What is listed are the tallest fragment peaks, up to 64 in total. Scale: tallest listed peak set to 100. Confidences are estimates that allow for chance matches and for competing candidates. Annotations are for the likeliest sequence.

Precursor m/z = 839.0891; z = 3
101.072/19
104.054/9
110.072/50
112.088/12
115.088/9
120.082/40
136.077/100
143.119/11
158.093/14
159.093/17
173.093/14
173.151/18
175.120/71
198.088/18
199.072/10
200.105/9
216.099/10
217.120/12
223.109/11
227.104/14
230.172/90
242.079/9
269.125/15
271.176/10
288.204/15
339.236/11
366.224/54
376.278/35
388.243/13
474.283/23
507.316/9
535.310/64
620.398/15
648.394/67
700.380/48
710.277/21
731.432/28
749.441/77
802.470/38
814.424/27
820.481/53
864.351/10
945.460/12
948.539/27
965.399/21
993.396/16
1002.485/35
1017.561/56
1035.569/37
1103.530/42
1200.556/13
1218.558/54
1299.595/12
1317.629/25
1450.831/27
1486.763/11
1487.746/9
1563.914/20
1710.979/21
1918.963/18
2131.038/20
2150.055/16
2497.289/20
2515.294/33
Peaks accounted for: y1 +R (175.120), y2 +L (288.204), y3 +W (474.283), y5 +PE (700.380), y6 +N (814.424), y7 +M (945.460), y8 +G (1002.485), y9 +T (1103.530), y10 +D (1218.558), y11 +V (1317.629), b2 +(tmt)-GT (388.243), b3 +F (535.310), b4 +I (648.394), b5 +T (749.441), b6 +A (820.481), b7 +Q (948.539), b8 +S (1035.569), y1-NH3 (158.093), y2-NH3 (271.176), y10-H2O (1200.556), b5-H2O (731.432), b6-H2O (802.470), b8-H2O (1017.561), a3 (507.316), a4 (620.398), internal TA (173.093), internal QS-H2O (198.088), internal AQ (200.105), internal QS (216.099), internal PE (227.104), immonium Q (101.072), immonium M (104.054), immonium R-NH3 (112.088), immonium F (120.082), immonium Y (136.077), immonium W (159.093), intact tag (230.172)
Peptide call: (tmt)-GTFITAQSYVDTGMNPEWLR, probability 99%
Modified residues: a TMT 6/10/11-plex tag on the N-terminus
Chemical formula: C110[13C]4H172N27[15N]O34S
Calculated mass: 2514.2416 Da
Precursor mass error: +1.5 ppm
Bonds covered: 17 of 19
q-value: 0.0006
Taxon: Cupriavidus necator

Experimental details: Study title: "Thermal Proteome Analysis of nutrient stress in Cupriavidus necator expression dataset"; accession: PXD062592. The sample originates from Cupriavidus necator H16. Sample details: strain: H16; material: cells. Cleaved with trypsin. Acquisition was done on Q Exactive. Fragment m/z values are singly charged equivalents where a charge could be assigned, and as recorded otherwise.